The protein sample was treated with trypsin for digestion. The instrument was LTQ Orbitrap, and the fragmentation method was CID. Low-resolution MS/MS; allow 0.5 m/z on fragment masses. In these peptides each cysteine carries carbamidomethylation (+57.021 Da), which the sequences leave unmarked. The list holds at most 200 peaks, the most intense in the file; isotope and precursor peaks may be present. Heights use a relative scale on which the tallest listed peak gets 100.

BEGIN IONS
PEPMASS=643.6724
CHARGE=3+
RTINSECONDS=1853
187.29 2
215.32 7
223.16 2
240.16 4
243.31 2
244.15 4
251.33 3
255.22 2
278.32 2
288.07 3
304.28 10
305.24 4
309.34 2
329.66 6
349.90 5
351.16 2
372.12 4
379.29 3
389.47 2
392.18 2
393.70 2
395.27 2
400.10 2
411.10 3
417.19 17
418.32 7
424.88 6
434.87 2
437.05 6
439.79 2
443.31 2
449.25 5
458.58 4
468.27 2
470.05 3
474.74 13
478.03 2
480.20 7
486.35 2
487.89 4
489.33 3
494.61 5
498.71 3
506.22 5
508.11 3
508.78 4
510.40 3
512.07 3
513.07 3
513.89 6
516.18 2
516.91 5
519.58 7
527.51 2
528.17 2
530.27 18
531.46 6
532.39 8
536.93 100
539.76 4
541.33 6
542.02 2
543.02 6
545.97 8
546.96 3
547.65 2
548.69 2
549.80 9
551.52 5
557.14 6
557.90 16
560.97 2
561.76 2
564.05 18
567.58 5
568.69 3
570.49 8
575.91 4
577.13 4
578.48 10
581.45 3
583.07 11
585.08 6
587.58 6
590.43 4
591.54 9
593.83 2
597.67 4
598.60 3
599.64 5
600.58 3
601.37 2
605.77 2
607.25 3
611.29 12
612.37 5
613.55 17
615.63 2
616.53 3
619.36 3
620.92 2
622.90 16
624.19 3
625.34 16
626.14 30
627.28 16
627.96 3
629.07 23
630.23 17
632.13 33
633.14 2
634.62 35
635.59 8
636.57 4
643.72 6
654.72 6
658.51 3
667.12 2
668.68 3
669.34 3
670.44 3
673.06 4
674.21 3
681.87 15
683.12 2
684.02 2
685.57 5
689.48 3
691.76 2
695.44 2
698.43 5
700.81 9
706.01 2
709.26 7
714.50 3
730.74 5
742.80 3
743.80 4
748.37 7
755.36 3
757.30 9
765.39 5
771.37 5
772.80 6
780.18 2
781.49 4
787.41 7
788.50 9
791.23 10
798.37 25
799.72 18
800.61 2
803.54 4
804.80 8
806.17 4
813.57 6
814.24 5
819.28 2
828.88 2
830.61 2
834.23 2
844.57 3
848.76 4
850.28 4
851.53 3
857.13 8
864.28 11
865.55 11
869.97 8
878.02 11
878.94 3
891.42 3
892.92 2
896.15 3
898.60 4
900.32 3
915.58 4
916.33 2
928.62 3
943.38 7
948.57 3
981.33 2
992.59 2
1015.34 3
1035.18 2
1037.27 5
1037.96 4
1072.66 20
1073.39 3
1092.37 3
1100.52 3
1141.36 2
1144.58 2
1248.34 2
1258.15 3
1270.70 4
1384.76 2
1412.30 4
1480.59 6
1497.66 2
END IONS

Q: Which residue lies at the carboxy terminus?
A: Arginine, R.

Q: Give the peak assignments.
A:
- y2, 304.28
- y3, 417.19
- y4, 530.27
- y4 isotope, 531.46
- y10 2+, 622.90
- b12 2+, 700.81
- b13 2+, 757.30
- y6, 787.41
- b7, 798.37
- b14-H2O 2+ or b14-NH3 2+, 804.80
- y14 2+, 865.55
- b15 2+, 878.02

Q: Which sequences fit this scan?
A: AKLENEISEQEQLLER - 99%

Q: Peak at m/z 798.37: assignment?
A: The ion b7 gives the peak at m/z 798.37; it corresponds to the first 7 residues (AKLENEI), charge 1+.

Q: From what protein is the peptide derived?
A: Phosphoinositide-binding protein, putative (Tb09.211.4240, Q38D86), residues 334 to 349.